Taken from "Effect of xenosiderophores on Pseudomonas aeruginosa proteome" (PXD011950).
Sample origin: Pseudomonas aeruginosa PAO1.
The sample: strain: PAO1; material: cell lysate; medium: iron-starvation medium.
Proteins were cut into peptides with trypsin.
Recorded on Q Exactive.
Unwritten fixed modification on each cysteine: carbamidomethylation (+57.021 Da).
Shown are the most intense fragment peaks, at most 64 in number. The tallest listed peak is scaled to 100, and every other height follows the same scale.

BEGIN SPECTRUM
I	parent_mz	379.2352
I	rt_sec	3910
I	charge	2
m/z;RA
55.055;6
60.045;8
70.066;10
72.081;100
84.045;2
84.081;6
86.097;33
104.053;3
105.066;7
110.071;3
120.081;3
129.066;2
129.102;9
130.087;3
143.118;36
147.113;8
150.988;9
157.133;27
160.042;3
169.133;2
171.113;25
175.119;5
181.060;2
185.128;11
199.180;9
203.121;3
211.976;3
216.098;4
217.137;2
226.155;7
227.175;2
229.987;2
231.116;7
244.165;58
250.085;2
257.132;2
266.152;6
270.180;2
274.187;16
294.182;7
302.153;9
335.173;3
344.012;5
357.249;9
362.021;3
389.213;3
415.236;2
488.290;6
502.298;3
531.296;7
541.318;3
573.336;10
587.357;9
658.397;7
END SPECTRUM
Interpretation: VAVMLPK
Conf.: near certain
Not ruled out: n/a
Formula: C35H64N8O8S
Monoisotopic mass: 756.4568 Da
Precursor mass error: -1.2 ppm
Explained intensity: 68%
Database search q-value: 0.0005
From protein: Pyochelin synthetase PchF (pchF, Q9HWG4)
Residues the ladder does not order: none
Annotated peaks:
* 147.113 = y1 +K
* 244.165 = y2 +P
* 357.249 = y3 +L
* 488.290 = y4 +M
* 587.357 = y5 +V
* 294.182 = y5^2
* 658.397 = y6 +A
* 171.113 = b2 +VA
* 270.180 = b3 +V
* 129.102 = y1-H2O
* 130.087 = y1-NH3
* 226.155 = y2-H2O
* 143.118 = a2
* 203.121 = internal VM-CO
* 231.116 = internal VM
* 302.153 = internal AVM
* 415.236 = internal AVML
* 70.066 = imm. P
* 72.081 = imm. V
* 84.081 = imm. K-NH3
* 86.097 = imm. L/I
* 104.053 = imm. M